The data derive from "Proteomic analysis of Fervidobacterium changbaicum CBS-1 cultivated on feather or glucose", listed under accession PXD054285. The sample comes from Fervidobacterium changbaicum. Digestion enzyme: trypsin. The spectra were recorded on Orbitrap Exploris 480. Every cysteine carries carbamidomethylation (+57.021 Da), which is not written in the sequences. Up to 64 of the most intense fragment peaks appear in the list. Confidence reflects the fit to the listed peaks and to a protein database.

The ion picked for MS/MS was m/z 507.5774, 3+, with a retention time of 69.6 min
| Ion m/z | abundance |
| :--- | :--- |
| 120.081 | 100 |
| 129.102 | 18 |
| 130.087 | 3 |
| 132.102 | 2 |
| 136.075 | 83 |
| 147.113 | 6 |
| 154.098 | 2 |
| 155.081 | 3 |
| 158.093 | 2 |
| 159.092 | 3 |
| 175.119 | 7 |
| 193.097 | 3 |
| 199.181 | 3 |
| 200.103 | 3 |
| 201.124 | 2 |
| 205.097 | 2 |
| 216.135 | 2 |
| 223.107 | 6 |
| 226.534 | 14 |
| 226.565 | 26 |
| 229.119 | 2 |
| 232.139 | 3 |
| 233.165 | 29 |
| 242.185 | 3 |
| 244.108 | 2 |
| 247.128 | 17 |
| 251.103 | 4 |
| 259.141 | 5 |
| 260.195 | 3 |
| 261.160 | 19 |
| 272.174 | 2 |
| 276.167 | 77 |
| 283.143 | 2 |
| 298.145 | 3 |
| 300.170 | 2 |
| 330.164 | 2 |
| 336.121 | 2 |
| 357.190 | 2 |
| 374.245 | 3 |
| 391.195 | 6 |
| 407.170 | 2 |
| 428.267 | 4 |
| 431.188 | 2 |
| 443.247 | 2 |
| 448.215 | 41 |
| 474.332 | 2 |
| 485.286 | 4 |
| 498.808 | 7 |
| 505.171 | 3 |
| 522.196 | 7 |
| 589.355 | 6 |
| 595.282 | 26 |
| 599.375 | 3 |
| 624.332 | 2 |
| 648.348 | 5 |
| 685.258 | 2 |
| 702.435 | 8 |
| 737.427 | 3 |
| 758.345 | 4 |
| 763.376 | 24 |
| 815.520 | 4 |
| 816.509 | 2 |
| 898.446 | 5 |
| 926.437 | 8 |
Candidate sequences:
- KLWGYDYFGDTR, probability 99%
Modified residues: none
Formula: C72H97N17O20
Mass error: +0.5 ppm
Backbone bonds with an ion: 10 of 11
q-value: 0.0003
Protein match: DNA-binding response regulator (CBS1_08385, A0ABX5QTY5)
Position in protein: 188-199
Species: Fervidobacterium changbaicum
Precursor neutral mass: 1519.710 Da
Annotation:
120.08  imm F
136.08  imm Y
158.09  y1-NH3
159.09  imm W
175.12  y1
205.10  FG internal
242.19  b2
244.11  WG internal
259.14  y2-NH3
272.17  LW-CO internal
276.17  y2
298.15  y5(2+)
300.17  LW internal
336.12  GYD internal
357.19  LWG internal
391.20  y3
407.17  WGY internal
428.27  b3
431.19  y4-NH3
448.22  y4
485.29  b4
522.20  WGYD internal
595.28  y5
648.35  b5
758.35  y6
763.38  b6
898.45  a7
926.44  b7